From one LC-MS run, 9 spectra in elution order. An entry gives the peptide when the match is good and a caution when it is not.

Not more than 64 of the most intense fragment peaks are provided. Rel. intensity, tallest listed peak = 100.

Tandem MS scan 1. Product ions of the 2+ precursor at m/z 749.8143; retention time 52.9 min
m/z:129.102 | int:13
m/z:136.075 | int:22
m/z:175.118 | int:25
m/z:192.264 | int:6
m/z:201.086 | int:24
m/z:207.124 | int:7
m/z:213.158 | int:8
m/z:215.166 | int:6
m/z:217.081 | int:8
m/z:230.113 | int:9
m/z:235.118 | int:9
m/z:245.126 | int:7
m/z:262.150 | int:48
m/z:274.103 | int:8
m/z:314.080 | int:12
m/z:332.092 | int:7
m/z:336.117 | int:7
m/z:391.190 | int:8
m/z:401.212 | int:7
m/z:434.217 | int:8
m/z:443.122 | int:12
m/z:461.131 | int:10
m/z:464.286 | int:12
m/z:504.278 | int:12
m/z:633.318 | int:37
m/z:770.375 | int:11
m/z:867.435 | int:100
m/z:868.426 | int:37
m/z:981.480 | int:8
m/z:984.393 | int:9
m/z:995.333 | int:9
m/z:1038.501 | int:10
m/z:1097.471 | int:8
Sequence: C[Pyro-carbamidomethyl]TSEGNPHELESR (70%)
Precursor neutral mass: 1497.614 Da
Interpreted peaks: y1 +R at 175.12 | y2 +S at 262.15 | y3 +E at 391.19 | y4 +L at 504.28 | y5 +E at 633.32 | y6 +H at 770.38 | y7 +P at 867.44 | y7++ at 434.22 | y8 +N at 981.48 | y9 +G at 1038.50 | b3 +C[Pyro-carbamidomethyl]TS at 332.09 | b4 +E at 461.13 | b9 at 995.33 | y2-NH3 at 245.13 | b3-H2O at 314.08 | b4-H2O at 443.12 | internal-PH-CO at 207.12 | internal-SE at 217.08 | internal-PH at 235.12 | internal-SEG at 274.10

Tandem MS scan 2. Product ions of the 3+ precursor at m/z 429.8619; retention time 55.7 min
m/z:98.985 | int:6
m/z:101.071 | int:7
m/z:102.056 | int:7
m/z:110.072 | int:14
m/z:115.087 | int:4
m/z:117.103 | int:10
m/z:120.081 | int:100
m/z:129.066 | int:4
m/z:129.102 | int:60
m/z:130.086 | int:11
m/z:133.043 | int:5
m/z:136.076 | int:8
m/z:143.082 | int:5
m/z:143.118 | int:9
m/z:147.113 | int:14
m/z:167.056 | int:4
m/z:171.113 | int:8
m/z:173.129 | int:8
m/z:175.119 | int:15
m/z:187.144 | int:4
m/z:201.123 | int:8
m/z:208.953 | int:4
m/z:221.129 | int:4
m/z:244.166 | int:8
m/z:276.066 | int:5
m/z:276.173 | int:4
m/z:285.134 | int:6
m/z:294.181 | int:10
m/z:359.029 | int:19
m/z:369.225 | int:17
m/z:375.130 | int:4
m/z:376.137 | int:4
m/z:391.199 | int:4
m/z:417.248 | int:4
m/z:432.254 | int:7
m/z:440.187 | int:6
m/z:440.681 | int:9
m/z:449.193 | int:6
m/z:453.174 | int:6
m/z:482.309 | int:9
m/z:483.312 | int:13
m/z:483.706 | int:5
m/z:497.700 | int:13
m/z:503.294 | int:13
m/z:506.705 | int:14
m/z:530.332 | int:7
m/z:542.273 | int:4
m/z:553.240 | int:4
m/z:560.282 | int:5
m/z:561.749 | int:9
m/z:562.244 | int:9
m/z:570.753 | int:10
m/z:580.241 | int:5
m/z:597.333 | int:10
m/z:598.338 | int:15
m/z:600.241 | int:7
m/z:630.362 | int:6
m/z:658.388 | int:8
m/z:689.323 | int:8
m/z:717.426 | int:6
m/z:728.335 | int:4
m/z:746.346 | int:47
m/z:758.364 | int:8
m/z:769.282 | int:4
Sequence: no peptide assigned
Precursor neutral mass: 1286.564 Da

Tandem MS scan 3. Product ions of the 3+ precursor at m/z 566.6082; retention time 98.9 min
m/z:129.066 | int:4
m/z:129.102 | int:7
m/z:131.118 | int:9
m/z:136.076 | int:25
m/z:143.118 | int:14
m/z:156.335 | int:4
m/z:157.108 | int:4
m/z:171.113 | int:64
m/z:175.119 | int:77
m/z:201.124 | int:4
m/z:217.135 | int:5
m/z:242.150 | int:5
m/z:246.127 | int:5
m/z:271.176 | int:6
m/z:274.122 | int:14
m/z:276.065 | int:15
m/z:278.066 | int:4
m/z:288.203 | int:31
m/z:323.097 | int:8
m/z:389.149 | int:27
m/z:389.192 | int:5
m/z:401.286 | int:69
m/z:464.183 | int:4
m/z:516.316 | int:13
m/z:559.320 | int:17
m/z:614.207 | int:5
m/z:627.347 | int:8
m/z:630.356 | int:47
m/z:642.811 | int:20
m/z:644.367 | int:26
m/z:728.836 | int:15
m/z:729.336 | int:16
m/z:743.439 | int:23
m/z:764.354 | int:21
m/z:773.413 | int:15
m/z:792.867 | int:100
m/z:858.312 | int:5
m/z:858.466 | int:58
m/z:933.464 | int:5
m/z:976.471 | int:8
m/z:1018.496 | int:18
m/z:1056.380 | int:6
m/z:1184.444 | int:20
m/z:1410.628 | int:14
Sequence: IGAGDYQPTEQDILR plus a sodium ion in place of a proton (+21.982 Da), site not determined (90%)
Precursor neutral mass: 1696.803 Da
Interpreted peaks: y1 +R at 175.12 | y2 +L at 288.20 | y3 +I at 401.29 | y4 +D at 516.32 | y5 +Q at 644.37 | y10++ at 642.81 | y12++ +GD at 728.84 | y13++ +A at 764.35 | y14++ +G at 792.87 | b2 +IG at 171.11 | b3 +A at 242.15 | b13 at 1410.63 | y1-H2O at 157.11 | y2-NH3 at 271.18 | y5-NH3 at 627.35 | y6-H2O++ at 389.19 | y8-NH3 at 976.47 | a2 at 143.12 | internal-GA at 129.07 | imm Y at 136.08 | y12++ 13C at 729.34

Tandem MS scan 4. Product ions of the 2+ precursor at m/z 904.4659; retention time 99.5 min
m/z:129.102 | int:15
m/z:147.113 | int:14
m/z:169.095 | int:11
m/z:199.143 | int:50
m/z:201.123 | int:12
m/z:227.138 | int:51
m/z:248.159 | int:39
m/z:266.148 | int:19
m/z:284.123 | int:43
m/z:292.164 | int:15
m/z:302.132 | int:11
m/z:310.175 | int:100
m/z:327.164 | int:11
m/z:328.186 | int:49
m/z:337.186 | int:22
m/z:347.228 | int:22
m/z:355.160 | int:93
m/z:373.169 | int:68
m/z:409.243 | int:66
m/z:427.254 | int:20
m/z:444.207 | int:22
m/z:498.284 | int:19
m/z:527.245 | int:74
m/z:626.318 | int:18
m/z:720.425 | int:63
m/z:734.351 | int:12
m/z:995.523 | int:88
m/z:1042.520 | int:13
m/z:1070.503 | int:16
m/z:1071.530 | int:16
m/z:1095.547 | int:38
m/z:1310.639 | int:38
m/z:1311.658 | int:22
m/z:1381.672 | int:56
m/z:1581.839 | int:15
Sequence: [Acetyl]-AITVASQTNC[Carbamidomethyl]PLYVTK (85%)
PTMs: acetylation on the N-terminus and carbamidomethylation on C10
Error: -0.7 ppm
Cleavages seen: 9 of 15
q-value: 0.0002
Precursor neutral mass: 1806.917 Da
Interpreted peaks: y1 +K at 147.11 | y2 +T at 248.16 | y3 +V at 347.23 | y6 +PLY at 720.43 | y9 +TNC[Carbamidomethyl] at 1095.55 | y11 +SQ at 1310.64 | y12 +A at 1381.67 | b2 +[Acetyl]-AI at 227.14 | b3 +T at 328.19 | b4 +V at 427.25 | y1-H2O at 129.10 | b3-H2O at 310.18 | b4-H2O at 409.24 | a2 at 199.14 | internal-TV at 201.12

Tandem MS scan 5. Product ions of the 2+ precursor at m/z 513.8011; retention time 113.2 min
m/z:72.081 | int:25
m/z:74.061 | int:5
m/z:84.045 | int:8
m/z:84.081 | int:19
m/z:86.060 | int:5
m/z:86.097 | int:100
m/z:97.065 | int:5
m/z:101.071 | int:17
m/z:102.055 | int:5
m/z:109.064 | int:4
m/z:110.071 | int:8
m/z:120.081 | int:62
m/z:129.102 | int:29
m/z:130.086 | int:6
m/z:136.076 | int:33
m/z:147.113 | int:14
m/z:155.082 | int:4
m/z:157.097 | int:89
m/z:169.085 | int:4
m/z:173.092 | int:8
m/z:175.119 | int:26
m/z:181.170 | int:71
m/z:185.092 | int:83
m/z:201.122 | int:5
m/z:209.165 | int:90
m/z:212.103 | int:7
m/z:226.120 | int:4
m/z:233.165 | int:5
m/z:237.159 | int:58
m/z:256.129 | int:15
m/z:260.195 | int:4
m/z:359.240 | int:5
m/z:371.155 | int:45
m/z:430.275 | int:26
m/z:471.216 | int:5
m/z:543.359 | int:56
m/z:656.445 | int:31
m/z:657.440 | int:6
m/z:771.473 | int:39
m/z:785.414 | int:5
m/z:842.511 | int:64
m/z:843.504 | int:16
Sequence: [Delta:H(2)C(2)]-SAADIIALAR (80%)
Precursor neutral mass: 1025.588 Da
Interpreted peaks: y1 +R at 175.12 | y3 +LA at 359.24 | y4 +A at 430.28 | y5 +I at 543.36 | y6 +I at 656.45 | y7 +D at 771.47 | y8 +A at 842.51 | b2 +[Delta:H(2)C(2)]-SA at 185.09 | b3 +A at 256.13 | b4 +D at 371.16 | a1 at 86.06 | a2 at 157.10 | imm L/I at 86.10

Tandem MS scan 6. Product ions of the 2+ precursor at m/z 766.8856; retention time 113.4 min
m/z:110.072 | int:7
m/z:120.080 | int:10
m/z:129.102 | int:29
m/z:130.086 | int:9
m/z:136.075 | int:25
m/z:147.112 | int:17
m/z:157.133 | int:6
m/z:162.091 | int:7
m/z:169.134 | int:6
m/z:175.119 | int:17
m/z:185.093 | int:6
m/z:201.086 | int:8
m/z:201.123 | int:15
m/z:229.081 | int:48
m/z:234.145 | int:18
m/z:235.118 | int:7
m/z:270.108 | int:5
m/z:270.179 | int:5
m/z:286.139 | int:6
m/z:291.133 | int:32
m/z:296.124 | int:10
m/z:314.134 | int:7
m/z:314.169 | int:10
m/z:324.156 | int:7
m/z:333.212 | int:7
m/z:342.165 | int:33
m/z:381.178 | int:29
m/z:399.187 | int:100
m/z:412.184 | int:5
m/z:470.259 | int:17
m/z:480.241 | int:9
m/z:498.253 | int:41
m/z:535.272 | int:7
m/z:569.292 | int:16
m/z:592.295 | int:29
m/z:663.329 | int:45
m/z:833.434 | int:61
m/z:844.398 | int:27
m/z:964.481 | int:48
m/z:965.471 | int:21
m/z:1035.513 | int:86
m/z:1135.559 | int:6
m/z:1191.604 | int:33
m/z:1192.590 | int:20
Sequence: [Acetyl]-ADIGVAMGIAGSDVSK (85%)
PTMs: acetylation on the N-terminus
Error: +0.9 ppm
Cleavages seen: 12 of 15
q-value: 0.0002
Precursor neutral mass: 1531.757 Da
Interpreted peaks: y1 +K at 147.11 | y2 +S at 234.15 | y3 +V at 333.21 | y5 +SD at 535.27 | y6 +G at 592.30 | y7 +A at 663.33 | y9 +GI at 833.43 | y10 +M at 964.48 | y11 +A at 1035.51 | y13 +GV at 1191.60 | b2 +[Acetyl]-AD at 229.08 | b3 +I at 342.17 | b4 +G at 399.19 | b5 +V at 498.25 | b6 +A at 569.29 | y1-H2O at 129.10 | y1-NH3 at 130.09 | b3-H2O at 324.16 | b4-H2O at 381.18 | b5-H2O at 480.24 | a2 at 201.09 | a3 at 314.17 | a5 at 470.26 | internal-IGV at 270.18 | internal-DIG at 286.14

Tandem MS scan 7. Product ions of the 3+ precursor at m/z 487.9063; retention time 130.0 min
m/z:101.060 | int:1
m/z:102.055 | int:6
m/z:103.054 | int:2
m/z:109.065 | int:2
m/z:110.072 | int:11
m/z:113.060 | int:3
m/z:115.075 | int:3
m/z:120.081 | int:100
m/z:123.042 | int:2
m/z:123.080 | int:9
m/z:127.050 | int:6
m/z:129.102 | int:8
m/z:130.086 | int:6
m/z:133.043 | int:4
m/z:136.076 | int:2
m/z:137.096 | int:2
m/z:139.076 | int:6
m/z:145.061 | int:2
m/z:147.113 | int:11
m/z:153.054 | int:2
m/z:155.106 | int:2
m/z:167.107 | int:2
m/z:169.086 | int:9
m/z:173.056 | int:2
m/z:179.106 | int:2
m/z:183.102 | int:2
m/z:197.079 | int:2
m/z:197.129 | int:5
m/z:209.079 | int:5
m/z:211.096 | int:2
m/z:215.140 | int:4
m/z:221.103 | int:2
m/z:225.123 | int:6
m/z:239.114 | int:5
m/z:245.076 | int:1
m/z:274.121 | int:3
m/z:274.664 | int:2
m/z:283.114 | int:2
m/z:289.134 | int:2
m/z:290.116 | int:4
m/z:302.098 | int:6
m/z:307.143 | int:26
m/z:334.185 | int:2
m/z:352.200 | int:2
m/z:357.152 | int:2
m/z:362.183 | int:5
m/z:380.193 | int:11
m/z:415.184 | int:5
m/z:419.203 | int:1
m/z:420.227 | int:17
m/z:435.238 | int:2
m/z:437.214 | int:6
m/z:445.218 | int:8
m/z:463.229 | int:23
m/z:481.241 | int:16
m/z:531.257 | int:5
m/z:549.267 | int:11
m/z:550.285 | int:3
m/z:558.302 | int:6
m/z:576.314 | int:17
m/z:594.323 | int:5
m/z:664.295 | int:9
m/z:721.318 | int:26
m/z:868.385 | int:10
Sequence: [Acetyl]-SLHTLFGDELC[Carbamidomethyl]K (90%)
PTMs: acetylation on the N-terminus and carbamidomethylation on C11
Error: +0.1 ppm
Cleavages seen: 9 of 11
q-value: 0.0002
Precursor neutral mass: 1460.697 Da
Interpreted peaks: y1 +K at 147.11 | y2 +C[Carbamidomethyl] at 307.14 | y3 +L at 420.23 | y4 +E at 549.27 | y5 +D at 664.30 | y6 +G at 721.32 | y7 +F at 868.39 | b3 +[Acetyl]-SLH at 380.19 | b4 +T at 481.24 | b5 +L at 594.32 | y1-H2O at 129.10 | y1-NH3 at 130.09 | y2-H2O at 289.13 | y2-NH3 at 290.12 | y4-H2O at 531.26 | b2-H2O at 225.12 | b3-H2O at 362.18 | b4-H2O at 463.23 | b5-H2O at 576.31 | a1 at 102.06 | a2 at 215.14 | a3 at 352.20 | internal-GD-CO at 145.06 | internal-GD at 173.06 | internal-HT-H2O at 221.10 | internal-HT at 239.11 | internal-DE at 245.08 | internal-LC[Carbamidomethyl] at 274.12 | internal-GDE at 302.10 | internal-GDEL at 415.18 | imm H at 110.07 | imm F at 120.08 | imm C(cam) at 133.04

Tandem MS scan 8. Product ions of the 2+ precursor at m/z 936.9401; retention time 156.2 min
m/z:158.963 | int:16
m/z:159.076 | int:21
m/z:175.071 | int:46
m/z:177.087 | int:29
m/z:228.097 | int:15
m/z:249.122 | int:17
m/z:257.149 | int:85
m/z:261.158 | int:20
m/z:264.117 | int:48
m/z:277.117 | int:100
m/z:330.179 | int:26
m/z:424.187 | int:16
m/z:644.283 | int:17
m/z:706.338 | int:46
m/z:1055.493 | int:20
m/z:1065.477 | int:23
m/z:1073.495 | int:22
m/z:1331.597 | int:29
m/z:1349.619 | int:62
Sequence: unassigned
Precursor neutral mass: 1871.866 Da

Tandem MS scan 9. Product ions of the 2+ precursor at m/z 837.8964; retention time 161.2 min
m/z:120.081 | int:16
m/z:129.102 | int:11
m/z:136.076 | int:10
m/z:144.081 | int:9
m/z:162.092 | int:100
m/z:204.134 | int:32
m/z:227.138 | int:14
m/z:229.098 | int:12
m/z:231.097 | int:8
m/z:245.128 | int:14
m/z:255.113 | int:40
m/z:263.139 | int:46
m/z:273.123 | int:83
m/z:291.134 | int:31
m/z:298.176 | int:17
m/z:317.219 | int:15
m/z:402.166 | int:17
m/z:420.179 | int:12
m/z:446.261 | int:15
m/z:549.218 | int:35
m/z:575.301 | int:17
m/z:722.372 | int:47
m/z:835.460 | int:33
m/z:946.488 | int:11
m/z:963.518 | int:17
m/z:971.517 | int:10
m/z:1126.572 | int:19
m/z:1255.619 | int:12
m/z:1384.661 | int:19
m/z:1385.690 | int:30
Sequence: [Acetyl]-FTEEYQLFEELGK (90%)
PTMs: acetylation on the N-terminus
Error: -2.5 ppm
Cleavages seen: 10 of 12
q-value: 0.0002
Precursor neutral mass: 1673.778 Da
Interpreted peaks: y2 +GK at 204.13 | y3 +L at 317.22 | y4 +E at 446.26 | y5 +E at 575.30 | y6 +F at 722.37 | y7 +L at 835.46 | y8 +Q at 963.52 | y9 +Y at 1126.57 | y10 +E at 1255.62 | y11 +E at 1384.66 | b2 +[Acetyl]-FT at 291.13 | b3 +E at 420.18 | b4 +E at 549.22 | y1-H2O at 129.10 | y8-NH3 at 946.49 | b2-H2O at 273.12 | b3-H2O at 402.17 | a1 at 162.09 | a2 at 263.14 | internal-TE at 231.10 | imm F at 120.08 | imm Y at 136.08

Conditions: Sample organism: Mus musculus. Experimental condition: material: whole brain lysate immunoprecipitate; treatment: anti-Gαo IP, GTPγS; dose: 100 µM nucleotide; extract: gel plug in-gel tryptic digest. Peptides were produced with trypsin as the protease. Mass spectrometer: Q Exactive Plus.